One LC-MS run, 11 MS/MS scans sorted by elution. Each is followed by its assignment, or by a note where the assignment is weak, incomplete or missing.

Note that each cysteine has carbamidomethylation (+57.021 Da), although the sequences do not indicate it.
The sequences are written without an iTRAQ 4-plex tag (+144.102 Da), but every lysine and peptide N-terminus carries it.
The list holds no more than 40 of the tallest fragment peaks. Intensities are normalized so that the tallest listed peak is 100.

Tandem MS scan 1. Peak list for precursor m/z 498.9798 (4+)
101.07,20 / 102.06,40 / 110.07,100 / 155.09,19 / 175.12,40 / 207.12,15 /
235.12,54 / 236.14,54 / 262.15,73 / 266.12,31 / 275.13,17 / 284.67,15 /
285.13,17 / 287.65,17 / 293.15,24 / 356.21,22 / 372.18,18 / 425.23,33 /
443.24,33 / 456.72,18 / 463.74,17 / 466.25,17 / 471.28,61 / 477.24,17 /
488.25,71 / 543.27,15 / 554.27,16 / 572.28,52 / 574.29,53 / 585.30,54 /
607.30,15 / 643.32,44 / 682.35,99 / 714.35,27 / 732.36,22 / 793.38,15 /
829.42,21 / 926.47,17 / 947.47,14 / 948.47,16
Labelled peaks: 175.12 y1 +R, 262.15 y2 +S, 488.25 y4 +PE, 585.30 y5 +P, 293.15 y5^2, 682.35 y6 +P, 947.47 y8 +HQ, 793.38 y7-NH3, 356.21 b3-H3PO4, 443.24 b4-H3PO4, 572.28 b5-H3PO4, 643.32 b6-H3PO4, 714.35 b7-H3PO4, 948.47 b9-H3PO4, 543.27 b10-H3PO4^2, 607.30 b11-H3PO4^2, 207.12 int PH-CO, 235.12 int PH, 266.12 int HQ, 275.13 int HH, 372.18 int PHH, 101.07 imm. Q, 102.06 imm. E, 110.07 imm. H
Rank 1: AAS(ph)SEAAPHHQPPPESR 75%; else AASS(ph)EAAPHHQPPPESR 25%

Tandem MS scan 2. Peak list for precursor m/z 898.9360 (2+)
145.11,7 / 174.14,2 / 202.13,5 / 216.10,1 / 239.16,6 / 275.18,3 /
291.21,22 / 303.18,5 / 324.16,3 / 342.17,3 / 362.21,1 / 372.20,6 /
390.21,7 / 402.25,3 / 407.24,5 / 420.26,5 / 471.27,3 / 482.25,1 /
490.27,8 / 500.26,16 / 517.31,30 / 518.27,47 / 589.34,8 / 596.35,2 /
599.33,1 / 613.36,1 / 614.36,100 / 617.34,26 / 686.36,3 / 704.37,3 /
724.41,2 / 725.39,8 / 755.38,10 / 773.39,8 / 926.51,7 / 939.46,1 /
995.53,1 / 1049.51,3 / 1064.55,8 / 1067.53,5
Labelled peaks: 291.21 y1 +K, 420.26 y2 +E, 517.31 y3 +P, 614.36 y4 +P, 926.51 y7 +PSQ, 202.13 b1 +G, 303.18 b2 +T, 390.21 b3 +S, 518.27 b4 +Q, 617.34 b5 +V, 704.37 b6 +S, 402.25 y2-H2O, 596.35 y4-H2O, 724.41 y5-H2O, 725.39 y5-NH3, 995.53 y8-H3PO4, 372.20 b3-H2O, 500.26 b4-H2O, 599.33 b5-H2O, 686.36 b6-H2O, 773.39 b7-H3PO4, 174.14 a1, 275.18 a2, 362.21 a3, 490.27 a4, 589.34 a5, 216.10 int SQ, 324.16 int PPE, 145.11 whole tag
Rank 1: GTSQVSS(ph)PSQPPEK 98%
Calculated monoisotopic mass: 1795.8597 Da
Precursor mass error: -1.2 ppm
Cleavages seen: 11 of 13

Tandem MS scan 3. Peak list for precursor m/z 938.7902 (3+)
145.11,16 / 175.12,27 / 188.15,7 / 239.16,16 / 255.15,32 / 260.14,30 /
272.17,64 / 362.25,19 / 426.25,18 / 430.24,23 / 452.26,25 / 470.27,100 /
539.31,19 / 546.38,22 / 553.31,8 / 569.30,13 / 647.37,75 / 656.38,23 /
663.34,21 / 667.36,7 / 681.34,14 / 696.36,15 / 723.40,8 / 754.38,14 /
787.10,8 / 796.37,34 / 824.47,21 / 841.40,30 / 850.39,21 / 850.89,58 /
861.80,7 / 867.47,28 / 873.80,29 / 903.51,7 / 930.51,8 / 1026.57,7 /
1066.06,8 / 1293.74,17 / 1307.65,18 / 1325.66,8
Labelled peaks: 175.12 y1 +R, 272.17 y2 +P, 470.27 y4 +PT, 696.36 y11^2, 260.14 b1 +D, 430.24 b3 +LG, 681.34 b5 +HN, 796.37 b6 +D, 255.15 y2-NH3, 452.26 y4-H2O, 553.31 y5-H3PO4, 667.36 y6-H3PO4, 754.38 y7-H3PO4, 1293.74 y11-H3PO4, 647.37 y11-H3PO4^2, 663.34 b5-H2O, 569.30 b8-H2O^2, 1325.66 b10-H3PO4, 145.11 whole tag
Rank 1: DLGHNDKSST(ph)PGLKSNT(ph)PTPR 55%; else DLGHNDKS(ph)STPGLKSNT(ph)PTPR 25%; else DLGHNDKSST(ph)PGLKSNTPT(ph)PR 10%

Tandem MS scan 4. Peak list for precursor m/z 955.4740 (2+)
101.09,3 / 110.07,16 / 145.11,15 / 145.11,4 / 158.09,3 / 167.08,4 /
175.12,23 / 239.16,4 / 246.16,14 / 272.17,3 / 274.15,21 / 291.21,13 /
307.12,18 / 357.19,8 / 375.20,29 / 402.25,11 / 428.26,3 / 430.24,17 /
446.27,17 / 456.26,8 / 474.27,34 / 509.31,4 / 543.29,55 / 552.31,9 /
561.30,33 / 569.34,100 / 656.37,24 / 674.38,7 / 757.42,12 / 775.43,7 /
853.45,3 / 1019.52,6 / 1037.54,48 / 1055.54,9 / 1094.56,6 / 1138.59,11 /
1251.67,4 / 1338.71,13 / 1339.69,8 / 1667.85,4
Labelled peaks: 175.12 y1 +R, 569.34 y5, 274.15 b1 +E, 375.20 b2 +T, 474.27 b3 +V, 561.30 b4 +S, 674.38 b5 +L, 775.43 b6 +T, 158.09 y1-NH3, 552.31 y5-NH3, 853.45 y9-H3PO4, 1037.54 y11-H3PO4, 1138.59 y12-H3PO4, 1251.67 y13-H3PO4, 1338.71 y14-H3PO4, 357.19 b2-H2O, 456.26 b3-H2O, 543.29 b4-H2O, 656.37 b5-H2O, 757.42 b6-H2O, 246.16 a1, 446.27 a3, 145.11 whole tag
Rank 1: ETVSLTPSGSAS(ph)PPSLR 98%
Calculated monoisotopic mass: 1908.9316 Da
Precursor mass error: +1.0 ppm
Cleavages seen: 8 of 16

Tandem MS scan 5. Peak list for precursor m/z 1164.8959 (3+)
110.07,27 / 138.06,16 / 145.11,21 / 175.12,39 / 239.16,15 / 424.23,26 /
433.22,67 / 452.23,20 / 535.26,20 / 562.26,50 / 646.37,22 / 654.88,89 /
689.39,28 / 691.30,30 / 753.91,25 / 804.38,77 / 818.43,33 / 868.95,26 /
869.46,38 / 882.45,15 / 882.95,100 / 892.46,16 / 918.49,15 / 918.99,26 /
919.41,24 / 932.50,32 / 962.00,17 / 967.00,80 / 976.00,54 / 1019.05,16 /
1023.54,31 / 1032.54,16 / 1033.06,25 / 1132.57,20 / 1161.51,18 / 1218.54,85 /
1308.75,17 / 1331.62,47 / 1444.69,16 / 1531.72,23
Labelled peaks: 175.12 y1 +R, 433.22 y4 +GNS, 562.26 y5 +E, 691.30 y6 +E, 804.38 y7 +I, 919.41 y8 +D, 1161.51 y10 +NQ, 1218.54 y11 +G, 1331.62 y12 +L, 1444.69 y13 +L, 1531.72 y14 +S, 452.23 b3 +SGY, 1308.75 b9, 654.88 b9^2, 535.26 b4-H2O, 646.37 b9-NH3^2, 689.39 b10-H3PO4^2, 753.91 b11-H3PO4^2, 818.43 b12-H3PO4^2, 882.95 b13-H3PO4^2, 932.50 b14-H3PO4^2, 976.00 b15-H3PO4^2, 1032.54 b16-H3PO4^2, 424.23 a3, 145.11 whole tag
Rank 1: SGYTLVRKDS(ph)EEEVSLLGNQDIEEGNSR 99%
Calculated monoisotopic mass: 3491.6661 Da
Precursor mass error: -0.1 ppm
Cleavages seen: 13 of 27

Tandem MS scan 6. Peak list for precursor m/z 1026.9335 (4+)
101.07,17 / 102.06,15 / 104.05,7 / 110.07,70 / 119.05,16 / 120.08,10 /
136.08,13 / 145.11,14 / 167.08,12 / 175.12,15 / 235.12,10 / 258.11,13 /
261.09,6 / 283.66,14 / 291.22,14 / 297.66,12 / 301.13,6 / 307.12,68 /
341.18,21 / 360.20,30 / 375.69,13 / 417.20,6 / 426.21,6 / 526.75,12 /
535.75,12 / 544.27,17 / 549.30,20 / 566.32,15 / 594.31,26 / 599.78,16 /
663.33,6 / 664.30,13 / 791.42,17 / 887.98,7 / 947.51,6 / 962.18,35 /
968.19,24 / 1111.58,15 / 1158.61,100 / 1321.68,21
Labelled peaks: 175.12 y1 +R, 549.30 y5, 791.42 y7 +LE, 947.51 y9 +GV, 1158.61 y11 +PN, 1321.68 y12 +Y, 360.20 b2 +SQ, 594.31 b4 +PH, 297.66 b4^2, 341.18 b5^2 +S, 535.75 b9^2, 599.78 b10^2 +Q, 664.30 b11^2 +E, 663.33 b5-H2O, 375.69 b6-H2O^2, 426.21 b7-H2O^2, 526.75 b9-H2O^2, 566.32 a4, 235.12 int PH, 258.11 int QE, 261.09 int EM, 301.13 int HY, 101.07 imm. Q, 102.06 imm. E, 104.05 imm. M, 110.07 imm. H, 136.08 imm. Y, 145.11 whole tag
Rank 1: SQPHSSTSNQETSDS(ph)EMEMEAEHYPNGVLESVSTR 25%; else SQPHSSTSNQETS(ph)DSEMEMEAEHYPNGVLESVSTR 20%; else SQPHSS(ph)TSNQETSDSEMEMEAEHYPNGVLESVSTR 20%; else SQPHSSTSNQET(ph)SDSEMEMEAEHYPNGVLESVSTR 10%

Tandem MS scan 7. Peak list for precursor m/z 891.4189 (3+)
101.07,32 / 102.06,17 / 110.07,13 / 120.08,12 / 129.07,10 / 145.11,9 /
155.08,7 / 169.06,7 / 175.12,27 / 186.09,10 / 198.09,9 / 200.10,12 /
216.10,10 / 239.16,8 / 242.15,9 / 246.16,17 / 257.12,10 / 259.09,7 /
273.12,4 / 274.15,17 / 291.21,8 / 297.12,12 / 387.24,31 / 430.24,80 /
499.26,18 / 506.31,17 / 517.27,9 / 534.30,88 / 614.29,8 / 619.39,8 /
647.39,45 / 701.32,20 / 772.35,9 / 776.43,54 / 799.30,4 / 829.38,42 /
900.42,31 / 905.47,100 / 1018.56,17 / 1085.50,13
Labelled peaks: 175.12 y1 +R, 246.16 y2 +A, 430.24 y4 +PS, 799.30 y7 +SDS(ph), 274.15 b1 +E, 387.24 b2 +L, 534.30 b3 +F, 647.39 b4 +I, 776.43 b5 +E, 905.47 b6 +E, 1018.56 b7 +I, 499.26 y5-H3PO4, 614.29 y6-H3PO4, 701.32 y7-H3PO4, 772.35 y8-H3PO4, 829.38 y9-H3PO4, 900.42 y10-H3PO4, 1085.50 y12-H3PO4, 506.31 a3, 619.39 a4, 129.07 int AG, 186.09 int QG, 198.09 int SQ-H2O, 200.10 int QA, 216.10 int SQ, 242.15 int IQ, 257.12 int QAG, 259.09 int EE, 273.12 int GSQ, 101.07 imm. Q, 102.06 imm. E, 120.08 imm. F, 145.11 whole tag
Rank 1: ELFIEEIQAGSQGQAGASDS(ph)PSAR 98%
Calculated monoisotopic mass: 2671.2249 Da
Precursor mass error: +3.7 ppm
Cleavages seen: 11 of 23

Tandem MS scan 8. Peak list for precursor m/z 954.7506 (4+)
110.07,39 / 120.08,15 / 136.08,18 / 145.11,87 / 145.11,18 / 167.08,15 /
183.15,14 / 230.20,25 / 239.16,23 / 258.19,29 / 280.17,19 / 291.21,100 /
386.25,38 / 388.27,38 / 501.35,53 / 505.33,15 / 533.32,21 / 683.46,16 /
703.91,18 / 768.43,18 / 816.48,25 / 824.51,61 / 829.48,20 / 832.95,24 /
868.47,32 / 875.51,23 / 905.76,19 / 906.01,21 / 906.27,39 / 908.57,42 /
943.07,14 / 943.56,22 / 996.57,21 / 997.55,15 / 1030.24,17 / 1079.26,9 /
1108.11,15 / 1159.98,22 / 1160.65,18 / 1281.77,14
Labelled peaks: 291.21 y1 +K, 501.35 y3 +PL, 258.19 b1 +I, 386.25 b2 +Q, 533.32 b3 +F, 997.55 b7, 703.91 b9^2 +HK, 768.43 b10^2 +E, 832.95 b11^2 +E, 868.47 b12^2 +A, 683.46 y5-H3PO4, 908.57 y7-H3PO4, 1281.77 y10-H3PO4, 824.51 y13-H3PO4^2, 816.48 b6-H2O, 230.20 a1, 505.33 a3, 110.07 imm. H, 120.08 imm. F, 136.08 imm. Y, 145.11 whole tag
Rank 1: IQFTSLYHKEEAPAS(ph)PLRPLYPQIS(ph)PLK 98%
Calculated monoisotopic mass: 3814.9830 Da
Precursor mass error: -2.5 ppm
Cleavages seen: 10 of 27

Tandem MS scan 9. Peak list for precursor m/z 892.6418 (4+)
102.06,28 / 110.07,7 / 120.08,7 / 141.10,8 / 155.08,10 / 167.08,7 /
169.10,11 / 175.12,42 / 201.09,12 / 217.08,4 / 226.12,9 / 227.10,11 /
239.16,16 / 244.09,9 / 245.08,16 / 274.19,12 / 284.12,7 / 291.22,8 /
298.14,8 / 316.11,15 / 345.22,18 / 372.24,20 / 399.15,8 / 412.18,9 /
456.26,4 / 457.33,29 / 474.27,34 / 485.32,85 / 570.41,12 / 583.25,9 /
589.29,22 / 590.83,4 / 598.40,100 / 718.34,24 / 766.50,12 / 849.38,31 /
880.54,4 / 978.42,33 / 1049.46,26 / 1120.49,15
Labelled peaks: 175.12 y1 +R, 274.19 y2 +V, 345.22 y3 +A, 474.27 y4 +E, 589.29 y5 +D, 718.34 y6 +E, 849.38 y7 +M, 978.42 y8 +E, 1049.46 y9 +A, 1120.49 y10 +A, 372.24 b3 +LGG, 485.32 b4 +L, 598.40 b5 +L, 766.50 b7 +PA, 880.54 b9 +GG, 456.26 y4-H2O, 457.33 a4, 570.41 a5, 141.10 int PA-CO, 155.08 int GP, 169.10 int PA, 201.09 int EA, 217.08 int TD, 226.12 int PAG, 227.10 int PE, 244.09 int EN, 245.08 int DE, 284.12 int GPE, 298.14 int PEA, 316.11 int DEA, 412.18 int PAGGE, 102.06 imm. E
Rank 1: LGGLLPAGGENGPEATDVS(ph)DEDEAAEMEDEAVR 55%; else LGGLLPAGGENGPEAT(ph)DVSDEDEAAEMEDEAVR 30%

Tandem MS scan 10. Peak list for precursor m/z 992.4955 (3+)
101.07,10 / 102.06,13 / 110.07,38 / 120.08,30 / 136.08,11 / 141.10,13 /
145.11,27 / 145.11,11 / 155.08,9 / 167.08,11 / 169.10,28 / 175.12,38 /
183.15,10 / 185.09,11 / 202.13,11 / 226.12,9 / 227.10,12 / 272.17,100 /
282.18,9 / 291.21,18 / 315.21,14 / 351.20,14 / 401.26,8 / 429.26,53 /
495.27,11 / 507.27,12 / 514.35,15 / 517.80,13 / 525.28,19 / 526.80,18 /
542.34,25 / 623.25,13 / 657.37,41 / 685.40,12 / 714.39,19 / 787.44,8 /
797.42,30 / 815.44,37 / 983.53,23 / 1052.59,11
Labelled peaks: 175.12 y1 +R, 272.17 y2 +P, 623.25 y5 +PSS(ph), 202.13 b1 +G, 315.21 b2 +L, 429.26 b3 +N, 542.34 b4 +L, 657.37 b5 +D, 714.39 b6 +G, 815.44 b7 +T, 983.53 b9 +PA, 525.28 y5-H3PO4, 1052.59 y9-H3PO4, 526.80 y9-H3PO4^2, 797.42 b7-H2O, 401.26 a3, 514.35 a4, 787.44 a7, 141.10 int PA-CO, 167.08 int PS-H2O, 169.10 int PA, 185.09 int PS, 282.18 int PAL, 120.08 imm. F, 145.11 whole tag
Rank 1: GLNLDGTPALSTLGGFS(ph)PASKPSS(ph)PR 55%; else GLNLDGTPALS(ph)TLGGFSPASKPSS(ph)PR 20%; else GLNLDGTPALST(ph)LGGFSPASKPSS(ph)PR 10%; else GLNLDGTPALSTLGGFS(ph)PASKPS(ph)SPR 5%

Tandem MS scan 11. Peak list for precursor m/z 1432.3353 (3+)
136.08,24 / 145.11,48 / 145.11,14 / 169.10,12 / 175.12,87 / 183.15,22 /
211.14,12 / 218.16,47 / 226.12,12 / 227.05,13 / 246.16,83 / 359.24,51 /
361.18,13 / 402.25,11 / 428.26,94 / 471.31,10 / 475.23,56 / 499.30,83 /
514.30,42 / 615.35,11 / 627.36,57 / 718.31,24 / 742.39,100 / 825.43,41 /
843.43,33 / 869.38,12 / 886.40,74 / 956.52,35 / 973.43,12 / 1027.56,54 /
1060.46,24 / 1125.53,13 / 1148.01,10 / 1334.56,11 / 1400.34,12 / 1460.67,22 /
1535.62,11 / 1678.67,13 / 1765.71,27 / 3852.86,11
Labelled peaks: 175.12 y1 +R, 361.18 y3 +GE, 475.23 y4 +N, 718.31 y6 +NE, 886.40 y8 +PA, 973.43 y9 +S, 1060.46 y10 +S, 1678.67 y17, 1765.71 y18 +S, 1148.01 y21^2 +KEQ, 246.16 b1 +T, 359.24 b2 +I, 1125.53 b9, 1460.67 b12 +YAT, 869.38 y8-NH3, 428.26 b3-H3PO4, 499.30 b4-H3PO4, 627.36 b5-H3PO4, 742.39 b6-H3PO4, 843.43 b7-H3PO4, 956.52 b8-H3PO4, 1027.56 b9-H3PO4, 218.16 a1, 169.10 int PA, 402.25 int EK, 136.08 imm. Y, 145.11 whole tag
Rank 1: TIS(ph)AQDTLAYATALLNEKEQSGSSNGSESSPANENGER 99%
Calculated monoisotopic mass: 4293.9754 Da
Precursor mass error: +2.0 ppm
Cleavages seen: 14 of 37

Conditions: The sample was sourced from Mus musculus. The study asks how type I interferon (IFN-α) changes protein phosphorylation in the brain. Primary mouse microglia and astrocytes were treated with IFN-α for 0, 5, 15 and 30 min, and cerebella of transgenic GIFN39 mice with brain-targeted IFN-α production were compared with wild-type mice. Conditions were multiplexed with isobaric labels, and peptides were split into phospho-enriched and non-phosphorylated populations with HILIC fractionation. Conditions of this sample: material: primary astrocytes; extract: singly phosphorylated peptides; fraction: 2. enzyme=trypsin. Mass spectrometer used: Q Exactive.